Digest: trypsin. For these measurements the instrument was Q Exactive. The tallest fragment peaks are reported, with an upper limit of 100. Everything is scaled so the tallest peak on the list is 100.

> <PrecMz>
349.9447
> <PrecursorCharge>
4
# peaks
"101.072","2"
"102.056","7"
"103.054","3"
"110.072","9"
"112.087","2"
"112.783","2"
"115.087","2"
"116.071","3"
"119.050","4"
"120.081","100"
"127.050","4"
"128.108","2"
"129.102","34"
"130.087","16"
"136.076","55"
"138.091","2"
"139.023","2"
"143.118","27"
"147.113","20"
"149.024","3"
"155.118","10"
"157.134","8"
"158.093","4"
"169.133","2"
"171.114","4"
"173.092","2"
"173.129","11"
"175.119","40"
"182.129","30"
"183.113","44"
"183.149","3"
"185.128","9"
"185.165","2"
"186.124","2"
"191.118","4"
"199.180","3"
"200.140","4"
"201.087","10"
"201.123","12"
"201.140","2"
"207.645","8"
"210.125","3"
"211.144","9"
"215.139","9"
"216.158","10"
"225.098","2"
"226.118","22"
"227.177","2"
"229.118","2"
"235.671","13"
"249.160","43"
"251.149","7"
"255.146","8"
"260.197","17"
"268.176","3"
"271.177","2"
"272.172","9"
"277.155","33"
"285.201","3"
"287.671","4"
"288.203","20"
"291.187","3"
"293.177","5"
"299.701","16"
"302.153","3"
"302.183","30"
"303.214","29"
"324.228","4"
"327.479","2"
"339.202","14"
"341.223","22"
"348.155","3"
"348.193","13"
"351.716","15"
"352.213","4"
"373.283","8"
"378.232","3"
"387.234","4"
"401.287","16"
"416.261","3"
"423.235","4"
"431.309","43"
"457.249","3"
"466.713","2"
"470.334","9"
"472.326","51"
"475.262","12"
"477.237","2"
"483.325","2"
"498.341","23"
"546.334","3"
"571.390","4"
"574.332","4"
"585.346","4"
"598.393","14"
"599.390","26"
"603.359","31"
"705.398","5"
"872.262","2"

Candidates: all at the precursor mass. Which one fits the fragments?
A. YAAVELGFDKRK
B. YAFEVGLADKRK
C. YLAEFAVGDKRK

Answer: C
How many b and y ions does each candidate match? 5 for A, 6 for B and 12 for C.

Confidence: very high, 99%
Peak identities:
147.113 → y1
303.214 → y2
431.309 → y3
216.158 → y3²⁺
546.334 → y4
603.359 → y5
302.183 → y5²⁺
351.716 → y6²⁺
387.234 → y7²⁺
277.155 → b2
348.193 → b3
477.237 → b4
129.102 → y1-H2O
130.087 → y1-NH3
285.201 → y2-H2O
207.645 → y3-NH3²⁺
585.346 → y5-H2O
293.177 → y5-H2O²⁺
378.232 → y7-H2O²⁺
249.160 → a2
348.155 → internal AEF
457.249 → internal GDKR
102.056 → Imm-E
112.087 → Imm-R-NH3
120.081 → Imm-F
136.076 → Imm-Y